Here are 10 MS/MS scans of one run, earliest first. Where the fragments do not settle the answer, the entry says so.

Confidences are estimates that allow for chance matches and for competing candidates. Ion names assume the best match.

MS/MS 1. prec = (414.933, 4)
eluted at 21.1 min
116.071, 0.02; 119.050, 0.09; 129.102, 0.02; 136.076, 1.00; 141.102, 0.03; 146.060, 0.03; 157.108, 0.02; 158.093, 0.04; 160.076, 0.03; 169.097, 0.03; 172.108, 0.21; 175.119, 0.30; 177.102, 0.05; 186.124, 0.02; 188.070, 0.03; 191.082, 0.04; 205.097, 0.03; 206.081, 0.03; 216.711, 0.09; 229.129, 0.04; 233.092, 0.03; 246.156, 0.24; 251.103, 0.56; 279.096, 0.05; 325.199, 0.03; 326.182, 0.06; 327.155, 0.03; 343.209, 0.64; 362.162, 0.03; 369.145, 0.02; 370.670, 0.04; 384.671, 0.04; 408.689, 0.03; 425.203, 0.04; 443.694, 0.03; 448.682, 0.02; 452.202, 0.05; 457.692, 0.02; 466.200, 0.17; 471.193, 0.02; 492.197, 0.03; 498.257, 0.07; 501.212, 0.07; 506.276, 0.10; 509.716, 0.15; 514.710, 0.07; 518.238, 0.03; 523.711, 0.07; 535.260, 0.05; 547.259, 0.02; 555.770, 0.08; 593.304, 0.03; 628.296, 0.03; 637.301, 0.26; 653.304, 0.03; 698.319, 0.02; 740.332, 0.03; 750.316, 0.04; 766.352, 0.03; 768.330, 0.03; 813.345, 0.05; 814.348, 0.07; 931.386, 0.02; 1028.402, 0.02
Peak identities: 509.72 y8 2+; 931.39 b7; 129.10 y1-H2O; 116.07 y2-NH3 2+; 593.30 y5-H2O; 501.21 y8-NH3 2+; 1028.40 b8-H2O; 136.08 imm. Y
ID: VM[Oxidation]YTQYEDESFTK [0.60]

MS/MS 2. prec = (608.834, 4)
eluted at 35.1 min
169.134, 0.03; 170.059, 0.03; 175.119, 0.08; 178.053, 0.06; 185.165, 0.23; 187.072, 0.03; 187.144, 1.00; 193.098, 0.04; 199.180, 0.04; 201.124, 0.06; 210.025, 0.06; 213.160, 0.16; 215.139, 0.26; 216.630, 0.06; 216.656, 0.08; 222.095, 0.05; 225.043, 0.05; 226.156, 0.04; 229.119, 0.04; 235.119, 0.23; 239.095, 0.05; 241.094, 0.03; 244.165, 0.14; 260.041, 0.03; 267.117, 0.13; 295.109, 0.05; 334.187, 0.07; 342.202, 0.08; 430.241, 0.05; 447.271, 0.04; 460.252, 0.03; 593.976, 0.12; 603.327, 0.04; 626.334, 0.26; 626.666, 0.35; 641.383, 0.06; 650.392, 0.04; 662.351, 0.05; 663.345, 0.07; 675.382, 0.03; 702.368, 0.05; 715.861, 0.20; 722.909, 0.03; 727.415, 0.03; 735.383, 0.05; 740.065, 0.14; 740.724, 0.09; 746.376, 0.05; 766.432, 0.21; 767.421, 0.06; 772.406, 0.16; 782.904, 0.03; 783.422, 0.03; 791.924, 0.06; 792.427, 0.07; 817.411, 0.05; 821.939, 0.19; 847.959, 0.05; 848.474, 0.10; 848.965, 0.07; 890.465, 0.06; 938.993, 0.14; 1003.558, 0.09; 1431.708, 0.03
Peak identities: 244.17 y2 +PK; 746.38 y6; 715.86 y12 2+; 772.41 y13 2+ +I; 821.94 y14 2+ +V; 890.47 y15 2+ +H; 593.98 y15 3+; 938.99 y16 2+ +P; 626.33 y16 3+; 702.37 y18 3+ +VE; 740.07 y19 3+ +I; 215.14 b2 +TL; 226.16 y2-H2O; 187.14 a2; 185.17 internal-IV-CO; 201.12 internal-VE-CO; 213.16 internal-IV; 229.12 internal-VE; 235.12 internal-PH; 334.19 internal-PHV; 342.20 internal-IVE; 447.27 internal-PHVI; 626.67 y16 3+ isotope
ID: TLIVEPHVIPNRGPYPYNQPK [0.90]
Monoisotopic mass: 2431.3012 Da
Intensity explained: 64%
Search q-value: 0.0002
Taxon: Homo sapiens

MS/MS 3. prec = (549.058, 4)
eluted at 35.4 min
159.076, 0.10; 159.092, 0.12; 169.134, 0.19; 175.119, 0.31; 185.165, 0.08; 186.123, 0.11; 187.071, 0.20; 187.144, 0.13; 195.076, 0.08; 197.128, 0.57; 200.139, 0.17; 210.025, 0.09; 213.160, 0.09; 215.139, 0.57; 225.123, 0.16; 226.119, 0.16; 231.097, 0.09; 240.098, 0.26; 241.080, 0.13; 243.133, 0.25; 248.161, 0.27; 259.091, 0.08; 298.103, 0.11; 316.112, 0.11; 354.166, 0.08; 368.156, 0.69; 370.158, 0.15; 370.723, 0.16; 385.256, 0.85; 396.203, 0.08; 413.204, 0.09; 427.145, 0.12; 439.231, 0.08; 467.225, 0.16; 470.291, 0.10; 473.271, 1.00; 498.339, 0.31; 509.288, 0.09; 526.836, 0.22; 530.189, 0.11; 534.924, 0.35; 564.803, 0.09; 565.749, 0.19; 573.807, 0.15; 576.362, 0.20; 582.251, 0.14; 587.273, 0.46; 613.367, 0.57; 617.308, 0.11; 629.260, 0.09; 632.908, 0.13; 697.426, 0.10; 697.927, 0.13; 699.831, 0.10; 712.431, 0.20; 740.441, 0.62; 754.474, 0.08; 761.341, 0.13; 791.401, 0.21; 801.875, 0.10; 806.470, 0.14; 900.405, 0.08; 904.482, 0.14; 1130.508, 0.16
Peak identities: 175.12 y1 +R; 740.44 y6; 370.72 y6 2+; 470.29 y8 2+ +AK; 526.84 y9 2+ +L; 576.36 y10 2+ +V; 632.91 y11 2+ +I; 697.43 y12 2+ +E; 243.13 b2 +EI; 225.12 b2-H2O; 354.17 b3-H2O; 215.14 a2; 298.10 internal-EGE-H2O; 316.11 internal-EGE; 697.93 y12 2+ isotope
ID: EIEGEEIEIVLAKPPDKKR [0.90]
Monoisotopic mass: 2192.2052 Da
Intensity explained: 24%
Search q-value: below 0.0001
Taxon: Homo sapiens

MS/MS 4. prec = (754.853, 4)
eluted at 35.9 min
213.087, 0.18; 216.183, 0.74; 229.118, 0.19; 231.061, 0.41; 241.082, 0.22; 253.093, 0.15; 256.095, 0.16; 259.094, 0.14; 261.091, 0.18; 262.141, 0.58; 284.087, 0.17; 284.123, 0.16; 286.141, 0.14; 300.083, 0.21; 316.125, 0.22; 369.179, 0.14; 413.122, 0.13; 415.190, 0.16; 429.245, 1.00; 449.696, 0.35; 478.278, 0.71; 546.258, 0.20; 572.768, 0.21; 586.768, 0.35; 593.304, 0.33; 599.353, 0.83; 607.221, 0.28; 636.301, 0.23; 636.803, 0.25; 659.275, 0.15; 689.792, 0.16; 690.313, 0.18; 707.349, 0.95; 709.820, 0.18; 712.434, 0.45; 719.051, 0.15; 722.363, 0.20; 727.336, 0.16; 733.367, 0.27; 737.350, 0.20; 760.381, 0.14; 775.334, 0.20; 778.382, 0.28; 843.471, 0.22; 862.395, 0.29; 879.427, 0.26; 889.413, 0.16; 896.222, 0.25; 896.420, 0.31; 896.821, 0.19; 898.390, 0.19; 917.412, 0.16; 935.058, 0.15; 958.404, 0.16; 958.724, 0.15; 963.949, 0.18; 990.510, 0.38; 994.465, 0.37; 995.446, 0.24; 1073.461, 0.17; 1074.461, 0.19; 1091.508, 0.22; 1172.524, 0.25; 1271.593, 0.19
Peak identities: 478.28 y4; 593.30 y5 +D; 707.35 y6 +N; 778.38 y7 +A; 879.43 y8 +T; 994.47 y9 +D; 1091.51 y10 +P; 546.26 y10 2+; 316.13 b3 +SNN; 415.19 b4 +V; 690.31 y6-NH3; 760.38 y7-H2O; 862.40 y8-NH3
ID: SNNVEM[Oxidation]DWVLKHTGPNSPDTANDGFVR [0.90]
Monoisotopic mass: 3015.3781 Da
Intensity explained: 25%
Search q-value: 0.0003
Taxon: Homo sapiens

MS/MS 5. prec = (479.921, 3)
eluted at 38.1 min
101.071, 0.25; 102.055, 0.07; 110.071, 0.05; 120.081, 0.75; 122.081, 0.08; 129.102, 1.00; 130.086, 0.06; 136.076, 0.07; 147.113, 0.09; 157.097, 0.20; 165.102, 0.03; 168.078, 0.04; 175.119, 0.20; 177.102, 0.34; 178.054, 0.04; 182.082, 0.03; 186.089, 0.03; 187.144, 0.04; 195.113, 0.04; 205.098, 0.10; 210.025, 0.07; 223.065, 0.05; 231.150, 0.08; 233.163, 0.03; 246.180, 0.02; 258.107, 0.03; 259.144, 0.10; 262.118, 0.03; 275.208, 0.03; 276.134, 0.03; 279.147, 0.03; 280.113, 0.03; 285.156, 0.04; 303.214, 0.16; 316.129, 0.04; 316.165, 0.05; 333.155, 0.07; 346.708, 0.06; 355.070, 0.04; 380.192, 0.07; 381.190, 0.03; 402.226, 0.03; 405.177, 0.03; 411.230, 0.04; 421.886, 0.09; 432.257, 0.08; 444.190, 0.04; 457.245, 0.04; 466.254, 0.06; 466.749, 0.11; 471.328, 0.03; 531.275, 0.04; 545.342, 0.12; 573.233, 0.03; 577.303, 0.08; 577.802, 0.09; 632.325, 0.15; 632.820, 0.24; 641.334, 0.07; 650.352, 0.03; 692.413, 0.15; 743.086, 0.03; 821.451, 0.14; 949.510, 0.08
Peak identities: 175.12 y1 +R; 303.21 y2 +K; 432.26 y3 +E; 545.34 y4 +L; 692.41 y5 +F; 346.71 y5 2+; 821.45 y6 +E; 411.23 y6 2+; 949.51 y7 +Q; 577.30 y9 2+ +GF; 641.33 y10 2+ +Q; 157.10 b2 +GV; 285.16 b3 +Q; 632.33 b11 2+; 402.23 y6-H2O 2+; 466.25 y7-H2O 2+; 466.75 y7-NH3 2+; 632.82 y10-NH3 2+; 129.10 a2; 177.10 internal-GF-CO; 186.09 internal-QG; 205.10 internal-GF; 258.11 internal-QE; 276.13 internal-FQ; 333.16 internal-QGF; 405.18 internal-FQE; 101.07 imm. Q; 102.06 imm. E; 120.08 imm. F; 577.80 y9 2+ isotope
ID: GVQGFQEFLEKR [0.99]
Monoisotopic mass: 1436.7412 Da
Intensity explained: 75%
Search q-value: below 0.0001
Taxon: Homo sapiens

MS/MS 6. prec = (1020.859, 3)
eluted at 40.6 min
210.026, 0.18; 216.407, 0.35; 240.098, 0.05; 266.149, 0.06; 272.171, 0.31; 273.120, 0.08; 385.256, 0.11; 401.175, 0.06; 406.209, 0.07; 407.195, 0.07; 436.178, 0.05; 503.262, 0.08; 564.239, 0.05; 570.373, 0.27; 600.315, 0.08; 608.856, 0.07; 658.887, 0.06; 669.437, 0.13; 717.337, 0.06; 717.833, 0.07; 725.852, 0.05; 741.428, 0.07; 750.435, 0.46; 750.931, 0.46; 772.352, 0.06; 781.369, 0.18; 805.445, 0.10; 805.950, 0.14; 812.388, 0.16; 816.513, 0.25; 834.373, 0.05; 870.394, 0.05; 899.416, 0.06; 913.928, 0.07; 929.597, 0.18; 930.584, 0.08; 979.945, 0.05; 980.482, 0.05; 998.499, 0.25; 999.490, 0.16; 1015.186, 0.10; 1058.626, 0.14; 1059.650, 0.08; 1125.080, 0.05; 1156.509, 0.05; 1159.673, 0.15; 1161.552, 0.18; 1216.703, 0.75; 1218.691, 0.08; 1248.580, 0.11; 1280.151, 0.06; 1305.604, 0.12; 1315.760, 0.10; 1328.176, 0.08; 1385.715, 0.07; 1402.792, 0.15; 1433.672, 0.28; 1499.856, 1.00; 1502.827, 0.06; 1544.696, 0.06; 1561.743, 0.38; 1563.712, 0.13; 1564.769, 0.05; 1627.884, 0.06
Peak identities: 272.17 y2 +PR; 385.26 y3 +I; 570.37 y5 +GK; 669.44 y6 +V; 816.51 y7 +F; 929.60 y8 +I; 1058.63 y9 +E; 1159.67 y10 +T; 1216.70 y11 +G; 608.86 y11 2+; 1315.76 y12 +V; 1402.79 y13 +S; 1499.86 y14 +P; 750.44 y14 2+; 1627.88 y15 +Q; 1125.08 y21 2+; 1328.18 y25 2+; 406.21 b4; 503.26 b5 +P; 600.32 b6 +P; 812.39 b8 +PD; 899.42 b9 +S; 998.50 b10 +V; 1161.55 b11 +Y; 1248.58 b12 +S; 1305.60 b13 +G; 1433.67 b14 +Q; 717.34 b14 2+; 1561.74 b15 +Q; 781.37 b15 2+; 741.43 y14-H2O 2+; 805.45 y15-H2O 2+; 805.95 y15-NH3 2+; 980.48 b10-H2O; 1544.70 b15-NH3; 772.35 b15-H2O 2+; 913.93 b18-H2O 2+; 1015.19 p-NH3 3+; 273.12 internal-SGQ; 401.18 internal-SGQQ; 407.20 internal-PPPD; 717.83 b14 2+ isotope; 750.93 y14 2+ isotope
ID: KYGGPPPDSVYSGQQPSVGTEIFVGKIPR [0.90]
Monoisotopic mass: 3059.5716 Da
Intensity explained: 81%
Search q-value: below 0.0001
Taxon: Homo sapiens

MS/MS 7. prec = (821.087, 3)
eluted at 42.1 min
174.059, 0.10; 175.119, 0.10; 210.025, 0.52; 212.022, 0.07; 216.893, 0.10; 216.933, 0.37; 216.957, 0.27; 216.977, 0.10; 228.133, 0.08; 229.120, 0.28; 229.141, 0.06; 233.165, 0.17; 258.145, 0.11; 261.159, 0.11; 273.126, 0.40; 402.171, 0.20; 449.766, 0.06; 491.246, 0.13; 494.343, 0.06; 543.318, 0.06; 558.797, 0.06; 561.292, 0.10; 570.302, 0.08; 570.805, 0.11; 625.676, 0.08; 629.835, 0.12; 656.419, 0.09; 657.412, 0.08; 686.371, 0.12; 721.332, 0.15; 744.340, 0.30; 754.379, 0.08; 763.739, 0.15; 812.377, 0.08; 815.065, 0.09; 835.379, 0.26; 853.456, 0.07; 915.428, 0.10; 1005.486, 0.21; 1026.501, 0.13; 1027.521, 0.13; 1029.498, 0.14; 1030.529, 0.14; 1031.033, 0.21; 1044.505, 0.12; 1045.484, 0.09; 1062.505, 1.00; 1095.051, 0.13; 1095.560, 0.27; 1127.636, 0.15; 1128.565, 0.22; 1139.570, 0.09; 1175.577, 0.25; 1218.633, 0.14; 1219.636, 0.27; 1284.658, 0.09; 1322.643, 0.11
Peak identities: 491.25 y4; 721.33 y6 +TE; 835.38 y7 +N; 1005.49 y9 +GL; 1062.51 y10 +G; 1175.58 y11 +I; 1322.64 y12 +F; 1030.53 y19 2+; 1095.05 y20 2+ +E; 174.06 b1 +[Acetyl]-M; 273.13 b2 +V; 402.17 b3 +E; 744.34 b6 +ADR; 1026.50 b9 +PGK; 1139.57 b10 +L; 570.30 b10 2+; 258.15 y2-H2O; 1044.51 y10-H2O; 1045.48 y10-NH3; 561.29 b10-H2O 2+; 1027.52 b19-H2O 2+; 815.07 p-H2O 3+; 228.13 internal-LN; 229.12 internal-VE; 233.17 internal-LF-CO; 261.16 internal-LF; 1031.03 y19 2+ isotope; 1095.56 y20 2+ isotope
ID: [Acetyl]-MVEADRPGKLFIGGLNTETNEK [0.99]
Monoisotopic mass: 2460.2319 Da
Intensity explained: 58%
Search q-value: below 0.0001

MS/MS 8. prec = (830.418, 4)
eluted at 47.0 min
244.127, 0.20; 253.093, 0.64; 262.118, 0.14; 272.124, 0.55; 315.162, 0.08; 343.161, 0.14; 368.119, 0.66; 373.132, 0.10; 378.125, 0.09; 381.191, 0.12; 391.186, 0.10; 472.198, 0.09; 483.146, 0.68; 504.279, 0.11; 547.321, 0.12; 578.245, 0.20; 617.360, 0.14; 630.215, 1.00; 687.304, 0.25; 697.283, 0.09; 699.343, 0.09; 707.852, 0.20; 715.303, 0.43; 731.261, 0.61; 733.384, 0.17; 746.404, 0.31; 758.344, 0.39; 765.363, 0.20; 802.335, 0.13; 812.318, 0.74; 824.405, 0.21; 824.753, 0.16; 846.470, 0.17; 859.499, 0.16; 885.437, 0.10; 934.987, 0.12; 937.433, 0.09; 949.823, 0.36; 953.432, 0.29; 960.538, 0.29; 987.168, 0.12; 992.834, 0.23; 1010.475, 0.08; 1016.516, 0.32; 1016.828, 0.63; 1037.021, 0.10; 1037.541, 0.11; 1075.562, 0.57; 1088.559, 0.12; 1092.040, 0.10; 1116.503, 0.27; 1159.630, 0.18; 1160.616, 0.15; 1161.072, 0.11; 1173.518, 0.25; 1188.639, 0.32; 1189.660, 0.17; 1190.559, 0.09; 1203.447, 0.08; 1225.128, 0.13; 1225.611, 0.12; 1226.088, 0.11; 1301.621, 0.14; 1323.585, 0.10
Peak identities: 547.32 y5; 733.38 y7 +AD; 846.47 y8 +I; 1159.63 y11 +AEI; 1225.13 y22 2+; 949.82 y26 3+; 992.83 y27 3+ +E; 1016.52 y28 3+ +A; 272.12 b3 +GDV; 343.16 b4 +A; 472.20 b5 +E; 244.13 a3
ID: GDVAEGDLIEHFSQFGTVEKAEIIADKQSGK [0.90]
Monoisotopic mass: 3317.6416 Da
Intensity explained: 17%
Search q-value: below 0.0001
Taxon: Homo sapiens

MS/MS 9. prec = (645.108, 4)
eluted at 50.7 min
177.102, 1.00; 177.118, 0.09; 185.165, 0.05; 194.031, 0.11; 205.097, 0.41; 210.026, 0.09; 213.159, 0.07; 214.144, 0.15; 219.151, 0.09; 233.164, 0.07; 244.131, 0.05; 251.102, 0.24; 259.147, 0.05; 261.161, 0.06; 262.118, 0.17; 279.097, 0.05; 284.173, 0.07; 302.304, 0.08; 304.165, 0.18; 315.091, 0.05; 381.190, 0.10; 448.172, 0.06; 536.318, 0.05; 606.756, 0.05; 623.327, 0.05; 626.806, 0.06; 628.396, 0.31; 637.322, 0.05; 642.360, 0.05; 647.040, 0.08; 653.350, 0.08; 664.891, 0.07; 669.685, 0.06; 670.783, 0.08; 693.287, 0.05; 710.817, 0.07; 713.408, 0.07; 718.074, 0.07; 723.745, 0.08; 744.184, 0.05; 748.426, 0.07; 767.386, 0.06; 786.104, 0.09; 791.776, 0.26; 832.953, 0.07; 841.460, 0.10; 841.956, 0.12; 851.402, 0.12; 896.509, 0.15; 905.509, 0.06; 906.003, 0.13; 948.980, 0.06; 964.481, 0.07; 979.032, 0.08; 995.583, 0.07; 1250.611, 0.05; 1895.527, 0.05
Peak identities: 284.17 y2 +HK; 995.58 y8; 748.43 y13 2+; 905.51 y16 2+ +KDA; 979.03 y17 2+ +F; 723.75 y19 3+ +VL; 791.78 y21 3+ +GF; 205.10 b2 +GF; 262.12 b3 +G; 896.51 b8; 841.46 b16 2+; 832.95 b16-NH3 2+; 177.10 a2; 185.17 internal-VL-CO; 213.16 internal-VL; 233.16 internal-LF-CO; 244.13 internal-KD; 261.16 internal-LF; 304.17 internal-GFV; 841.96 b16 2+ isotope; 906.00 y16 2+ isotope
ID: GFGFVLFKDAASVDKVLELKEHK [0.90]
Monoisotopic mass: 2576.4003 Da
Intensity explained: 53%
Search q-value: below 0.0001
Taxon: Homo sapiens

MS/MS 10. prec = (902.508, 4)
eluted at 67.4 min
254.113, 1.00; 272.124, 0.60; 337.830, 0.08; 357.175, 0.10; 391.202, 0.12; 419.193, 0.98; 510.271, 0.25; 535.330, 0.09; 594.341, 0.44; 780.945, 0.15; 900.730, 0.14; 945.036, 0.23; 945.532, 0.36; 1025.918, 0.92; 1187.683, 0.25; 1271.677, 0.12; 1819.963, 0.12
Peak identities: 510.27 y4; 1187.68 y10; 594.34 y10 2+; 780.95 y13 2+ +PYL; 1025.92 y27 3+; 272.12 b2 +[Acetyl]-TQ; 419.19 b3 +F; 254.11 b2-H2O; 1819.96 b16-NH3; 391.20 a3
ID: [Acetyl]-TQFLPPNLLALFAPRDPIPYLPPLEKLPHEK [0.60]

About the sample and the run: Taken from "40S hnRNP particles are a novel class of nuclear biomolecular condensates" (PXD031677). The sample under study is from Homo sapiens. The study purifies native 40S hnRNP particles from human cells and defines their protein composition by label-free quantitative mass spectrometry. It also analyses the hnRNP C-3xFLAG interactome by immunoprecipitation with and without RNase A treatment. Digestion protease: trypsin.